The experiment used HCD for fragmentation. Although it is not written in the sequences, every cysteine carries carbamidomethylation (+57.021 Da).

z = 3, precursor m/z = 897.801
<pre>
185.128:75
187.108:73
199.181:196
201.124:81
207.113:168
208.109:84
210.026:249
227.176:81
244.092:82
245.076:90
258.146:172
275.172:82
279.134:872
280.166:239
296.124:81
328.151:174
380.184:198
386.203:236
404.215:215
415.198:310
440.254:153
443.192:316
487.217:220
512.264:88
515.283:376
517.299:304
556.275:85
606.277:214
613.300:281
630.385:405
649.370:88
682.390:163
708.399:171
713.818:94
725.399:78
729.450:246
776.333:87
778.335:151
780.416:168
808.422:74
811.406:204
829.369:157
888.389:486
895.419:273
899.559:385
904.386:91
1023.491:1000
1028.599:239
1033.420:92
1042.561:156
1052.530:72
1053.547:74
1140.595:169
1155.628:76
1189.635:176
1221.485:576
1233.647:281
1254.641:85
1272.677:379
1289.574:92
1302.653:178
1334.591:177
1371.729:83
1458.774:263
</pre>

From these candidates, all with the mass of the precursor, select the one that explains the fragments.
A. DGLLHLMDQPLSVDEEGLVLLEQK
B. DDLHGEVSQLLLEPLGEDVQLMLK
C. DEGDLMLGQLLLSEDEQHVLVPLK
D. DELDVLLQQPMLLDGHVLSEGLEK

Choose A, DGLLHLMDQPLSVDEEGLVLLEQK. The b and y ions that match come to 14 for A, 1 for B, 1 for C and 1 for D.

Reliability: firm
Annotation:
a3+	258.146
y2+	275.172
y3-H2O+	386.203
y3+	404.215
y4+	517.299
y5+	630.385
b6+	649.370
y6+	729.450
b7+	780.416
y8+	899.559
b9+	1023.491
y9+	1028.599
b11+	1233.647
y11-H2O+	1254.641
y11+	1272.677
b12-H2O+	1302.653
y12+	1371.729
y13+	1458.774